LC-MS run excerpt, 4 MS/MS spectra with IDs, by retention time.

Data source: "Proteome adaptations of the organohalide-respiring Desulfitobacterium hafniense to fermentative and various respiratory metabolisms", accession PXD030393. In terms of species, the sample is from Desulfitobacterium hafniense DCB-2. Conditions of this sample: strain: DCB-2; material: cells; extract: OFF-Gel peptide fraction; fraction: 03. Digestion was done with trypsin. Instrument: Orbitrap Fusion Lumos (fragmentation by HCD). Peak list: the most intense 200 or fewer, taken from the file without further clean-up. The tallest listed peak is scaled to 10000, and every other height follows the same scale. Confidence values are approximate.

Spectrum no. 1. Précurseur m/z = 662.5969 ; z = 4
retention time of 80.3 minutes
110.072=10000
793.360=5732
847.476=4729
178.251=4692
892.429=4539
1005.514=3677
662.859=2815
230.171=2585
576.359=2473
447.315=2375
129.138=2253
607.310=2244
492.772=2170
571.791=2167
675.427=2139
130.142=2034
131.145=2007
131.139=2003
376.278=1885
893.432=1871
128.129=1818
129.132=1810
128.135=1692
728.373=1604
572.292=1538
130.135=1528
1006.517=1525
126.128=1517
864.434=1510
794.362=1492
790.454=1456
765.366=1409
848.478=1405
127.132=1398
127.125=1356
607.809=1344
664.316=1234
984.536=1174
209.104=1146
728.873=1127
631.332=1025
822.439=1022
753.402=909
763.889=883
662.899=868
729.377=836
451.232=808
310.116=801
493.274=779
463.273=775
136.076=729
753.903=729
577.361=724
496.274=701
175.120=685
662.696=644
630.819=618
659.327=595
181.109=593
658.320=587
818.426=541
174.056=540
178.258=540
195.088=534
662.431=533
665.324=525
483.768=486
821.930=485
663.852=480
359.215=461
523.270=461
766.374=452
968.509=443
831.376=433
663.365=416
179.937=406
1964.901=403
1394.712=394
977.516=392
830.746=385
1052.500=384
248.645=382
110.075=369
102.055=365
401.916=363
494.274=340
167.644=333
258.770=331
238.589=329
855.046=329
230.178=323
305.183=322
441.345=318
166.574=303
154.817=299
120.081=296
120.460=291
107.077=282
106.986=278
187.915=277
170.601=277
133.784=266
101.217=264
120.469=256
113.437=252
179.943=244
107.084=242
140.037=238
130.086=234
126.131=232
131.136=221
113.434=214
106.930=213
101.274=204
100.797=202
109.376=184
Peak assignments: 102.055 [Imm-E] | 110.072 [Imm-H] | 126.128 [reporter] | 126.131 [reporter] | 127.125 [reporter] | 127.132 [reporter] | 128.129 [reporter] | 128.135 [reporter] | 129.132 [reporter] | 129.138 [reporter] | 130.135 [reporter] | 130.142 [reporter] | 131.136 [reporter] | 131.139 [reporter] | 131.145 [reporter] | 181.109 [internal HA-CO] | 195.088 [internal HG] | 209.104 [internal HA] | 230.171 [intact tag] | 310.116 [internal HGD] | 359.215 [b1] | 376.278 [y1] | 447.315 [y2] | 451.232 [internal HAIE] | 483.768 [y7-H2O^2] | 492.772 [y7^2] | 493.274 [y7^2+i] | 571.791 [b7^2] | 572.292 [b7^2+i] | 576.359 [y3] | 577.361 [y3+i] | 607.310 [b8^2] | 607.809 [b8^2+i] | 658.320 [b15^3] | 664.316 [b3] | 665.324 [b3+i] | 675.427 [y4] | 728.373 [b10^2] | 728.873 [b10^2+i] | 729.377 [b10^2+2i] | 753.402 [y12^2] | 753.903 [y12^2+i] | 763.889 [b11^2] | 765.366 [a4] | 766.374 [a4+i] | 790.454 [y5] | 793.360 [b4] | 794.362 [b4+i] | 821.930 [y13^2] | 847.476 [y6] | 848.478 [y6+i] | 864.434 [a5] | 892.429 [b5] | 893.432 [b5+i] | 977.516 [a6] | 984.536 [y7] | 1005.514 [b6] | 1006.517 [b6+i]
Candidate: (+229.16)-ESW(+31.99)EVIHAIEAHHGDVEAK(+229.16)
Estimated confidence: highly likely
Not ruled out: n/a
Formula: C111[13C]8H181N29[15N]2O37
Explained intensity: 76%
Cleavages seen: 16 of 18
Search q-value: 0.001
Protein: Ribonuclease Y (rny, Q24W62)
Position in protein: 399-417

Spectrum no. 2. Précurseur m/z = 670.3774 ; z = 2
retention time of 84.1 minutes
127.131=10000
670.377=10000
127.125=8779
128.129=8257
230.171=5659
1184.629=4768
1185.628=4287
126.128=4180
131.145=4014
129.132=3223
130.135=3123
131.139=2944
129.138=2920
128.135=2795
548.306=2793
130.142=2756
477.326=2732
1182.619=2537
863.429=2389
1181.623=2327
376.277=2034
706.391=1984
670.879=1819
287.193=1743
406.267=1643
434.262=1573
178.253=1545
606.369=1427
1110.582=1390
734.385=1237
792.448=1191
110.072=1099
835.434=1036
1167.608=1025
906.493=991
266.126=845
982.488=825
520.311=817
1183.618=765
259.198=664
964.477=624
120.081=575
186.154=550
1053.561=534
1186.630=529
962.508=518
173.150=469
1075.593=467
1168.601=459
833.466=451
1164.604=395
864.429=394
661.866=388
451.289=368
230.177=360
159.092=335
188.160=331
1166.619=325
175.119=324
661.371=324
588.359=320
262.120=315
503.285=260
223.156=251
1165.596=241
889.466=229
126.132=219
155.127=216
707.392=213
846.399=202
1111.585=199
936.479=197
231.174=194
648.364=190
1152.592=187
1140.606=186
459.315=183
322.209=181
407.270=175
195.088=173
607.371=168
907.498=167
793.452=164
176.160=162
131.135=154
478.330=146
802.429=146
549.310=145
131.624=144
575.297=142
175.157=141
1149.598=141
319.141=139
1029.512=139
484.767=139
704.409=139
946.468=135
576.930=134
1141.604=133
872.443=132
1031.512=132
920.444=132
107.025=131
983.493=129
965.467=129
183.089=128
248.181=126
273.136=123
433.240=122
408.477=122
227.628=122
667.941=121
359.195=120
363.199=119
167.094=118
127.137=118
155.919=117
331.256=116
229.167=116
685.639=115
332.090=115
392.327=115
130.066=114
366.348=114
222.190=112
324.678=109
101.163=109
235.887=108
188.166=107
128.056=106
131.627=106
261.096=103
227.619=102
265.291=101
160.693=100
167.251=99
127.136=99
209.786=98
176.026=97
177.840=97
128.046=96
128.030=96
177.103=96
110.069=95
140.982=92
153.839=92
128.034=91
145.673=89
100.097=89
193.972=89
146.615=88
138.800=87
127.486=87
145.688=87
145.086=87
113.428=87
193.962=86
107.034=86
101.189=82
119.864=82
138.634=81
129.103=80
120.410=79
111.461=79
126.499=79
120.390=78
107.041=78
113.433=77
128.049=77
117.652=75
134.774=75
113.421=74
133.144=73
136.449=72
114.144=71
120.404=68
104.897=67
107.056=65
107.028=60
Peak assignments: 120.081 [Imm-F] | 126.128 [reporter] | 126.132 [reporter] | 127.125 [reporter] | 127.131 [reporter] | 127.136 [reporter] | 127.137 [reporter] | 128.129 [reporter] | 128.135 [reporter] | 129.132 [reporter] | 129.138 [reporter] | 130.135 [reporter] | 130.142 [reporter] | 131.135 [reporter] | 131.139 [reporter] | 131.145 [reporter] | 159.092 [Imm-W] | 230.171 [intact tag] | 231.174 [intact tag+i] | 259.198 [a1] | 262.120 [internal FN] | 287.193 [b1] | 376.277 [y1] | 406.267 [a2] | 407.270 [a2+i] | 434.262 [b2] | 459.315 [y2-H2O] | 477.326 [y2] | 478.330 [y2+i] | 520.311 [a3] | 548.306 [b3] | 549.310 [b3+i] | 588.359 [y3-H2O] | 606.369 [y3] | 607.371 [y3+i] | 661.371 [p-H2O^2] | 661.866 [p-NH3^2] | 670.377 [p^2] | 670.879 [p^2+i] | 706.391 [a4] | 707.392 [a4+i] | 734.385 [b4] | 792.448 [y4] | 793.452 [y4+i] | 835.434 [a5] | 846.399 [b5-NH3] | 863.429 [b5] | 864.429 [b5+i] | 889.466 [y5-NH3] | 906.493 [y5] | 907.498 [y5+i] | 936.479 [a6] | 946.468 [b6-H2O] | 964.477 [b6] | 1053.561 [y6]
Candidate: (+229.16)-GFNWETK(+229.16)
Estimated confidence: almost certain
Not ruled out: n/a
Formula: C57[13C]8H96N12[15N]2O16
Explained intensity: 73%
Cleavages seen: 6 of 6
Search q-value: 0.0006
Protein: Peptidoglycan-binding LysM (Dhaf_2242, B8FSR2)
Position in protein: 215-221

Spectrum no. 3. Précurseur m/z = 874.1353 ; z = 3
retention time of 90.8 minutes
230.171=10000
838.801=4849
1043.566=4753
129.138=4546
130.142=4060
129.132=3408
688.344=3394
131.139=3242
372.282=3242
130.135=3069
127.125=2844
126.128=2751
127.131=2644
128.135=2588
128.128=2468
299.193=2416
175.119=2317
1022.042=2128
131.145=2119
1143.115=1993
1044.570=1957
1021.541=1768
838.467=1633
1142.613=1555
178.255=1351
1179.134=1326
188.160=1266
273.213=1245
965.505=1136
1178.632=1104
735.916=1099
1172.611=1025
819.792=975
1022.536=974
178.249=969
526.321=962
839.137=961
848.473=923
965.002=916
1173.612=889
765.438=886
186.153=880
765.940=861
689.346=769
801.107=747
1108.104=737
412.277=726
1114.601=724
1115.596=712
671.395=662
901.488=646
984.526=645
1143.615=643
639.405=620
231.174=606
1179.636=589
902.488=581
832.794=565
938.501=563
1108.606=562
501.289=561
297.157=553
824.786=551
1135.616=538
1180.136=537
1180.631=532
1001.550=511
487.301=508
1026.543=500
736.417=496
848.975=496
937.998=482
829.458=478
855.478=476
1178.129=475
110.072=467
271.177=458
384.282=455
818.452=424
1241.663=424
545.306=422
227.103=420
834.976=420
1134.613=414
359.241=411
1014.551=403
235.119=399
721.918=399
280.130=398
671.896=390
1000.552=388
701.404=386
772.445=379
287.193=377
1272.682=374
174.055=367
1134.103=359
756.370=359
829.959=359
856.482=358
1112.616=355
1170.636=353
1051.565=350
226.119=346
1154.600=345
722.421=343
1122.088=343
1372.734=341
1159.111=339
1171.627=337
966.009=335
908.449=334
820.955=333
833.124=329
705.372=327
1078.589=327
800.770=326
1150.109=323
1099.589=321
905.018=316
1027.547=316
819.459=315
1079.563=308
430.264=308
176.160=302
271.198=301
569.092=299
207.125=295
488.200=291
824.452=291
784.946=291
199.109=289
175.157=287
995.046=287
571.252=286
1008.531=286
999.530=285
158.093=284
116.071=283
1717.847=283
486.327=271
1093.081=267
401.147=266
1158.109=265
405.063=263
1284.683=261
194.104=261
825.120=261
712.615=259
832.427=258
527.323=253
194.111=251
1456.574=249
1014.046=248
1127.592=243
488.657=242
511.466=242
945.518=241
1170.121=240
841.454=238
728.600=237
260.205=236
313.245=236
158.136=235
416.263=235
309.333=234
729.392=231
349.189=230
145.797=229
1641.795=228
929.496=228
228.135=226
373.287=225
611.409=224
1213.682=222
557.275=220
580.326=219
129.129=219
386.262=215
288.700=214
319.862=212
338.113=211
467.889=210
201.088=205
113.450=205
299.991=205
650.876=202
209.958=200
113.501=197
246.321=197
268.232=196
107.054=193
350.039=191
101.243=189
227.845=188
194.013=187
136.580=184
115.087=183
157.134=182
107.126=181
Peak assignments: 110.072 [Imm-H] | 126.128 [reporter] | 127.125 [reporter] | 127.131 [reporter] | 128.128 [reporter] | 128.135 [reporter] | 129.129 [reporter] | 129.132 [reporter] | 129.138 [reporter] | 130.135 [reporter] | 130.142 [reporter] | 131.139 [reporter] | 131.145 [reporter] | 158.093 [y1-NH3] | 175.119 [y1] | 230.171 [intact tag] | 231.174 [intact tag+i] | 287.193 [b1] | 386.262 [b2] | 416.263 [y4] | 501.289 [b3] | 545.306 [y5] | 701.404 [b5] | 772.445 [b6] | 901.488 [b7] | 902.488 [b7+i] | 908.449 [y8] | 1000.552 [b8] | 1001.550 [b8+i] | 1021.541 [y9] | 1022.536 [y9+i] | 1114.601 [b9] | 1115.596 [b9+i] | 1158.109 [y21-H2O^2] | 1178.632 [b20-H2O^2] | 1179.134 [b20-H2O^2+i] | 1179.636 [b20-H2O^2+2i] | 1180.136 [b20-H2O^2+3i]
Candidate: (+229.16)-GVDVTAEVNPHHLLFTDEAVAR isolated at M+1
Estimated confidence: highly likely
Not ruled out: n/a
Formula: C113[13C]4H184N31[15N]O36
Explained intensity: 40%
Cleavages seen: 13 of 21
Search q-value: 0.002
Protein: Dihydroorotase (pyrC, B8FT12)
Position in protein: 257-278

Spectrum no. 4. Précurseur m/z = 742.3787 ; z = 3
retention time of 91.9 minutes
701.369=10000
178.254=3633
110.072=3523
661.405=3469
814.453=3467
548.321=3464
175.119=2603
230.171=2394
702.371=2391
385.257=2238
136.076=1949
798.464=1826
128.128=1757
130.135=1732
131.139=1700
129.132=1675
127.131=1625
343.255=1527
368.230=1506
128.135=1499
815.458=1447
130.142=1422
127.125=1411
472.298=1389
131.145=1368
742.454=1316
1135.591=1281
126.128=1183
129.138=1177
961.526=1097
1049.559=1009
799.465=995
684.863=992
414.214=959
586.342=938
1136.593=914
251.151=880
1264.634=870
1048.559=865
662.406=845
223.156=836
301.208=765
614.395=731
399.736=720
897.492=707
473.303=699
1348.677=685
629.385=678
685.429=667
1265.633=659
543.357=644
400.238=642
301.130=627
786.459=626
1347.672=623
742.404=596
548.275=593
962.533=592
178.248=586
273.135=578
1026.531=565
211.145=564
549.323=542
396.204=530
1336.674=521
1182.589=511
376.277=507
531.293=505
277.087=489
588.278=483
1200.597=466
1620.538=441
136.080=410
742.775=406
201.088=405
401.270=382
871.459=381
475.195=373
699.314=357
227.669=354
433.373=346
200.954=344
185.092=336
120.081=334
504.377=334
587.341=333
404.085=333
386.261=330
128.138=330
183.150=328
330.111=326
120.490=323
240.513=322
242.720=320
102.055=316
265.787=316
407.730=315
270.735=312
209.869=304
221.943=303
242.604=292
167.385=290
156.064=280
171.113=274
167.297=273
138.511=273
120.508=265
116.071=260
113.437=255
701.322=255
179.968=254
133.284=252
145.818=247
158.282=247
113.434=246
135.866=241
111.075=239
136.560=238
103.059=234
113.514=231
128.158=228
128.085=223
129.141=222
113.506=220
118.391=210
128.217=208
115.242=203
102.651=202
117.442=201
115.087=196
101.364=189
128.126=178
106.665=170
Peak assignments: 102.055 [Imm-E] | 110.072 [Imm-H] | 111.075 [Imm-H+i] | 126.128 [reporter] | 127.125 [reporter] | 127.131 [reporter] | 128.126 [reporter] | 128.128 [reporter] | 128.135 [reporter] | 128.138 [reporter] | 129.132 [reporter] | 129.138 [reporter] | 129.141 [reporter] | 130.135 [reporter] | 130.142 [reporter] | 131.139 [reporter] | 131.145 [reporter] | 136.076 [Imm-Y] | 175.119 [y1] | 183.150 [internal PL-CO] | 211.145 [internal PL] | 223.156 [internal HL-CO] | 230.171 [intact tag] | 251.151 [internal HL] | 273.135 [internal YH-CO] | 277.087 [internal M(+15.99)E] | 301.130 [internal YH] | 343.255 [b1] | 368.230 [y3-NH3] | 385.257 [y3] | 386.261 [y3+i] | 399.736 [y6^2] | 400.238 [y6^2+i] | 414.214 [internal YHL] | 472.298 [b2] | 473.303 [b2+i] | 475.195 [internal SSYH] | 531.293 [y4-NH3] | 548.321 [y4] | 549.323 [y4+i] | 586.342 [b3] | 587.341 [b3+i] | 661.405 [y5] | 662.406 [y5+i] | 701.369 [b4] | 702.371 [b4+i] | 786.459 [a5] | 798.464 [y6] | 799.465 [y6+i] | 814.453 [b5] | 815.458 [b5+i] | 897.492 [b6-CH4SO] | 961.526 [y7] | 962.533 [y7+i] | 1026.531 [b7-CH4SO] | 1048.559 [y8] | 1049.559 [y8+i] | 1135.591 [y9] | 1136.593 [y9+i] | 1200.597 [b9-CH4SO] | 1264.634 [y10] | 1265.633 [y10+i] | 1347.672 [y11-CH4SO] | 1348.677 [y11-CH4SO+i]
Candidate: (+229.16)-LENDIM(+15.99)ESSYHLYPLR
Estimated confidence: almost certain
Not ruled out: n/a
Formula: C96[13C]4H154N23[15N]O31S
Explained intensity: 74%
Cleavages seen: 14 of 15
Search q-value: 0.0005
Protein: DegT/DnrJ/EryC1/StrS aminotransferase (Dhaf_1037, B8FZM3)
Position in protein: 288-303